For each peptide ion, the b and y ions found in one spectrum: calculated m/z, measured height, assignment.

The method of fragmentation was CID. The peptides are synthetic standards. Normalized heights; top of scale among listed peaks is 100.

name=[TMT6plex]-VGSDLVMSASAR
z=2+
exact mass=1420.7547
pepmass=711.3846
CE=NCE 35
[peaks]
834.450 100 (y8);
588.319 98 (b4);
1093.531 58 (y11);
800.472 48 (b6);
931.512 22 (b7);
701.403 19 (b5);
329.239 15 (b1);
622.298 13 (y6);
491.257 11 (y5);
949.477 10 (y9);
1018.544 10 (b8);
1247.650 10 (b11);
1036.509 9 (y10);
473.292 8 (b3);
721.366 8 (y7);
1089.581 8 (b9);
1176.613 7 (b10);
386.260 5 (b2);
404.225 3 (y4);
333.188 2 (y3);
246.156 1 (y2)

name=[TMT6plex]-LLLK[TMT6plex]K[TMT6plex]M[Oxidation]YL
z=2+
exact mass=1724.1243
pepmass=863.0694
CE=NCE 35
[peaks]
642.473 100 (b5++);
797.522 81 (b7++);
715.990 68 (b6++);
799.459 43 (y4);
456.338 39 (b2);
691.946 38 (y7++);
926.680 37 (b4);
569.422 33 (b3);
1156.716 32 (y5);
343.254 30 (b1);
1269.801 27 (y6);
1382.885 22 (y7);
635.404 13 (y6++);
1283.938 6 (b5);
578.862 1 (y5++)

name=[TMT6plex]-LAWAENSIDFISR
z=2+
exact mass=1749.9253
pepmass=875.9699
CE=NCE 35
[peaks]
1229.636 100 (b9);
522.303 96 (y4);
1408.686 51 (y12);
1151.569 46 (y10);
414.291 40 (b2);
1337.648 40 (y11);
800.450 32 (b5);
951.489 32 (y8);
600.371 29 (b3);
671.408 28 (b4);
343.254 27 (b1);
1080.532 23 (y9);
1001.525 13 (b7);
837.446 12 (y7);
914.493 12 (b6);
1376.705 11 (b10);
1114.609 9 (b8);
637.330 8 (y5);
1489.789 5 (b11);
1576.821 5 (b12);
750.414 4 (y6);
375.235 2 (y3);
262.151 1 (y2)

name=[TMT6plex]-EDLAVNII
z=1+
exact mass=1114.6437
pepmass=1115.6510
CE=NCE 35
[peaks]
984.556 100 (b7);
871.472 69 (b6);
757.445 49 (y7);
658.361 43 (b4);
474.240 26 (b2);
587.324 15 (b3);
359.229 2 (y3)

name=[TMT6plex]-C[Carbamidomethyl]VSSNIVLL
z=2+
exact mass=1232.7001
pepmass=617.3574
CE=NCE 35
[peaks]
989.529 100 (b7);
890.460 46 (b6);
245.186 36 (y2);
344.254 11 (y3);
489.269 11 (b2);
777.376 7 (b5);
571.381 4 (y5);
576.301 4 (b3)

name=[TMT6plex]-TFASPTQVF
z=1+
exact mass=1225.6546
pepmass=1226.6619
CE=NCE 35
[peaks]
1061.583 100 (b8);
962.514 58 (b7);
636.355 39 (b4);
549.323 18 (b3);
478.286 10 (b2);
834.456 8 (b6);
591.314 3 (y5);
678.346 2 (y6);
896.451 1 (y8)

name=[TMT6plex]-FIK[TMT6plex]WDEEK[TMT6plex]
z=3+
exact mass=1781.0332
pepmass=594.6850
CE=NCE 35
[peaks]
574.847 100 (b5++);
634.361 54 (y3);
703.890 23 (b7++);
703.408 16 (y7++);
646.866 15 (y6++);
424.294 13 (b3++);
639.368 13 (b6++);
376.276 12 (y1);
505.318 11 (y2);
377.239 9 (b1);
517.334 9 (b4++);
749.388 7 (y4);
490.323 6 (b2);
935.467 6 (y5);
1148.687 2 (b5)

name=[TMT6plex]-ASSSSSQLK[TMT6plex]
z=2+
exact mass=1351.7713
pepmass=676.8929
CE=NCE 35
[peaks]
376.276 100 (y1);
1052.578 85 (y8);
864.426 52 (b7);
489.360 44 (y2);
617.418 44 (y3);
977.510 44 (b8);
562.303 37 (b4);
791.482 33 (y5);
878.514 33 (y6);
301.207 30 (b1);
649.335 30 (b5);
704.450 30 (y4);
965.547 30 (y7);
475.271 19 (b3);
736.367 15 (b6);
388.239 11 (b2);
526.793 11 (y8++);
483.277 4 (y7++)

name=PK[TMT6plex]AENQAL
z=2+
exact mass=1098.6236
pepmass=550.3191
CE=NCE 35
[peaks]
484.772 100 (b7++);
449.253 54 (b6++);
655.398 28 (b4);
455.318 18 (b2);
526.355 17 (b3);
385.224 13 (b5++);
769.441 10 (b5);
645.320 5 (y6);
445.241 4 (y4);
897.499 4 (b6);
328.202 3 (b4++);
501.793 3 (y7++);
331.198 2 (y3);
203.139 1 (y2)

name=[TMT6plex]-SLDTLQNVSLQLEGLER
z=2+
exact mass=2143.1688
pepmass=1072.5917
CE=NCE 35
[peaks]
1044.568 100 (y9);
545.313 57 (b3);
1599.870 52 (y14);
1001.547 28 (b7);
474.267 22 (y4);
1257.680 22 (y11);
1100.615 21 (b8);
887.504 20 (b6);
1385.738 18 (y12);
759.445 17 (b5);
957.536 14 (y8);
646.361 13 (b4);
1143.637 13 (y10);
1498.822 12 (y13);
1670.916 12 (b13);
716.394 11 (y6);
1428.790 11 (b11);
844.452 10 (y7);
1187.647 8 (b9);
1541.874 8 (b12);
1714.897 8 (y15);
1970.064 7 (b16);
430.286 5 (b2);
603.310 5 (y5);
1300.731 5 (b10);
1827.981 4 (y16);
857.952 3 (y15++);
317.202 2 (b1);
629.344 2 (y11++);
693.373 2 (y12++);
800.439 2 (y14++);
914.494 2 (y16++);
1841.022 2 (b15);
572.322 1 (y10++)